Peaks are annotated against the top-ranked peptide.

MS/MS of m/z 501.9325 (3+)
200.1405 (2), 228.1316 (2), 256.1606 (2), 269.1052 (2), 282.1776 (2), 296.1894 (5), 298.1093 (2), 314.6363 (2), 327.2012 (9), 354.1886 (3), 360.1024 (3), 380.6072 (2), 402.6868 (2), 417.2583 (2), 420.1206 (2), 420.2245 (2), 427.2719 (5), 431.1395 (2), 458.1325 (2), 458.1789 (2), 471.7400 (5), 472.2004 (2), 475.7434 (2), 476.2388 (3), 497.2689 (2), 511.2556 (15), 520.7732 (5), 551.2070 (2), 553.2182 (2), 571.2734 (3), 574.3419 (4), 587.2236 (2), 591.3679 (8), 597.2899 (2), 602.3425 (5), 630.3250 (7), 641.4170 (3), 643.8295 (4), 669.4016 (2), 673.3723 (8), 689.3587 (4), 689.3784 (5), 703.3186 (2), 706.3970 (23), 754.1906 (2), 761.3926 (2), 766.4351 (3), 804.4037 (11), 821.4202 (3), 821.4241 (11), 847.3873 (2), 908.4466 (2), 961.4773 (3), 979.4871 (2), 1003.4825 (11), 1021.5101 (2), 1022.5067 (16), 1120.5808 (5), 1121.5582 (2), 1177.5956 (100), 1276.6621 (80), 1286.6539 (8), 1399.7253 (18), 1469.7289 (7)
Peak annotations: y10 at 1177.60, y11 at 1276.66, y5 at 706.40, y8(2+) at 511.26, y8-H2O at 1003.48, y6 at 821.42, y6-NH3 at 804.40, b3 at 327.20, y4 at 591.37, y11-NH3(2+) at 630.33, y5-NH3 at 689.38, y9 at 1120.58, y4(2+) at 296.19, y3-NH3 at 427.27, y4-NH3 at 574.34, internal EDD at 360.10, b2 at 228.13, a2 at 200.14, internal AEDD at 431.14, y7(2+) at 475.74, internal FIR at 417.26, y8 at 1021.51
Proposed sequence: NLVGVAEDDFIRR
ID confidence: 0.99
Modifications: none
Calculated monoisotopic mass: 1502.7841 Da
Mass error: -5.6 ppm
Bonds covered: 8 of 12
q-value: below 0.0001
Protein match: TonB-dependent receptor (CCNA_00615, A0A0H3C5V2)
Protein positions: 755-767
Species: Caulobacter vibrioides
Measured neutral mass: 1502.776 Da

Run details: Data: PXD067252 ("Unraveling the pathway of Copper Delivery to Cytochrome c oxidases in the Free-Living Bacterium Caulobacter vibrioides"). Organism(s): Caulobacter vibrioides NA1000. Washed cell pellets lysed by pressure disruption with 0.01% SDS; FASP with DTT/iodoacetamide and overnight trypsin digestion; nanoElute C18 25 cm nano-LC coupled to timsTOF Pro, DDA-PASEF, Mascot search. Sample conditions: strain: NA1000; material: whole cells. The digesting enzyme was trypsin. Measured on timsTOF Pro.